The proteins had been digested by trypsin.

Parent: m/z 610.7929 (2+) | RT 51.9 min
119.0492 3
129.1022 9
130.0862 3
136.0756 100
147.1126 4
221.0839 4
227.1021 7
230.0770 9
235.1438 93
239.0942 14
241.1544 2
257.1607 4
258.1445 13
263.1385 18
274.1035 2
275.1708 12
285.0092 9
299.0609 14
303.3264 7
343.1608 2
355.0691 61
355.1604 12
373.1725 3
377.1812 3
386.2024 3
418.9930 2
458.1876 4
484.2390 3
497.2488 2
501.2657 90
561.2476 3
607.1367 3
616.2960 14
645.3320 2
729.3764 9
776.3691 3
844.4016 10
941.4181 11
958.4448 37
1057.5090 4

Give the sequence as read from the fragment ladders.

Taking the precursor at m/z 610.7929 with its charge of 2+, we get a neutral mass of 1219.571 Da.

Here is the y series, read from the C-terminus and starting from water plus a proton (19.018):
y1 147.1126: +128.0948 = K
y2 275.1708: +128.0582 = Q
y4 501.2657: +226.0949 = a gap consistent with E + P
y5 616.2960: +115.0303 = D
y6 729.3764: +113.0804 = L/I
y7 844.4016: +115.0252 = D
y8 958.4448: +114.0432 = N
y9 1057.5090: +99.0642 = V
Between the last y ion and the whole peptide (MH+): 163.07 = Y

b series, N-terminal residue first, counted from a proton (1.007):
b2 263.1385: +262.1312 = a gap consistent with V + Y
b3 377.1812: +114.0427 = N

Together the steps give YVNDLD{226.0949}QK, with each open stretch written as its mass. Leu and Ile weigh the same, so both are written L.

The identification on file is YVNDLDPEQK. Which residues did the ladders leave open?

226.0949 Da is PE, whose residues add up to 226.095.
The peptide's calculated mass is 1219.572 Da.

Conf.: secure
Fragment ions: y1-H2O 129.10, y1-NH3 130.09, immonium Y 136.08, y1 147.11, internal-PE 227.10, internal-ND 230.08, a2 235.14, y2-H2O 257.16, y2-NH3 258.14, b2 263.14, y2 275.17, internal-NDL 343.16, internal-PEQ 355.16, b3 377.18, y3-H2O 386.20, internal-NDLD 458.19, y4-NH3 484.24, y4 501.27, y5 616.30, y6 729.38, y7 844.40, y8-NH3 941.42, y8 958.44, y9 1057.51